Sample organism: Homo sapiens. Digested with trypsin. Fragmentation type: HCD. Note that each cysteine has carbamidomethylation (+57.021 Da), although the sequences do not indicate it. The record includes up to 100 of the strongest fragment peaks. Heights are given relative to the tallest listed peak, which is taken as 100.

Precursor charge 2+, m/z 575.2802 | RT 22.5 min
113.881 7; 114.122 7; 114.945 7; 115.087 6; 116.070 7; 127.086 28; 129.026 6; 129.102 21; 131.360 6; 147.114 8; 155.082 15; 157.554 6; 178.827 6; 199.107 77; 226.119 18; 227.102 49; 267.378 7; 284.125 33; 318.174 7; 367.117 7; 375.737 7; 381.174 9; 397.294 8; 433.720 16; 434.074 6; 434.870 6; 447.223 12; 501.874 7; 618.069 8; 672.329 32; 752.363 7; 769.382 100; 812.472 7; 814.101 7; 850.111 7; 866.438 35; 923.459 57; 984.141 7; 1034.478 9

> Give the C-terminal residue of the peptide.
Residue: lysine (K).

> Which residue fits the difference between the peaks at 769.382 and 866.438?
The observed gap, 97.056, agrees with the residue mass of proline (P), 97.053.

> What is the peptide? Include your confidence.
PEGPPPQEGNK, confident

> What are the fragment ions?
  127.086 int GP-CO
  129.102 y1-H2O
  147.114 y1
  155.082 int GP
  199.107 a2
  226.119 int PQ
  227.102 b2
  284.125 b3
  318.174 y3
  381.174 b4
  433.720 y8(2+)
  447.223 y4
  672.329 y6
  752.363 y7-NH3
  769.382 y7
  866.438 y8
  923.459 y9
  1034.478 y10-H2O

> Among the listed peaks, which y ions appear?
y1, y3, y4, y6, y7, y8 and y9.

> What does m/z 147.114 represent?
At m/z 147.114: y1, corresponding to the last residue (K), charge 1+.